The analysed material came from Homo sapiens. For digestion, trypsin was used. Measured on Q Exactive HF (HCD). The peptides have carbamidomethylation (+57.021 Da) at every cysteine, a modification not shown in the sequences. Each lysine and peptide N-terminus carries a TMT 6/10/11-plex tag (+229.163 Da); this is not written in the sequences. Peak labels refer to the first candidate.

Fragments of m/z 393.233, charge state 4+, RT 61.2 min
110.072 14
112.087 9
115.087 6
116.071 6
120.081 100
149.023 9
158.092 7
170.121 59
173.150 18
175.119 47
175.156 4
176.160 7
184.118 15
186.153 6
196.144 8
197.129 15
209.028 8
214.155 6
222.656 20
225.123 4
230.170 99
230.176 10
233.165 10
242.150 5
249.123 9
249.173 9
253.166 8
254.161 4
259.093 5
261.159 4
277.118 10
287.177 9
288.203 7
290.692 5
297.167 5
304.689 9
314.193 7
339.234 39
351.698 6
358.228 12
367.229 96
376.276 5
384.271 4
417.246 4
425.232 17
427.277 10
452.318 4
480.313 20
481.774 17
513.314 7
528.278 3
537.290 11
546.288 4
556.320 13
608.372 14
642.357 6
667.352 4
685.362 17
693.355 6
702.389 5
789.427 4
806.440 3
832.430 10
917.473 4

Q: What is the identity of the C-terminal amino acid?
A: That is arginine (R).

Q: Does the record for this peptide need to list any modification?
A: None.

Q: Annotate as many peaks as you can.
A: 120.081 (immonium F), 230.170 (intact tag), 367.229 (b1), 175.119 (y1), 339.234 (a1), 480.313 (b2), 222.656 (y3(2+)), 425.232 (y6(2+)), 481.774 (y7(2+)), 685.362 (y5-NH3), 184.118 (b1(2+)), 110.072 (immonium H), 608.372 (b3), 556.320 (y4-NH3), 537.290 (y8-NH3(2+)), 277.118 (FE internal), 427.277 (y3-NH3), 233.165 (LF-CO internal), 832.430 (y6-NH3), 249.123 (FE-CO internal), 112.087 (immonium R-NH3), 304.689 (b3(2+)), 287.177 (y4(2+)), 314.193 (y2-NH3), 158.092 (y1-NH3), 214.155 (LQ-CO internal), 351.698 (y5(2+)), 242.150 (LQ internal), 259.093 (EE internal), 702.389 (y5), 452.318 (a2), 261.159 (LF internal), 528.278 (EELR internal)

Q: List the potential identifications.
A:
1) HLQLFEELRR | near certain, 99%

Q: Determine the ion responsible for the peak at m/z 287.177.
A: Assignment for m/z 287.177: y4(2+), i.e. the last 4 residues (ELRR), charge 2+.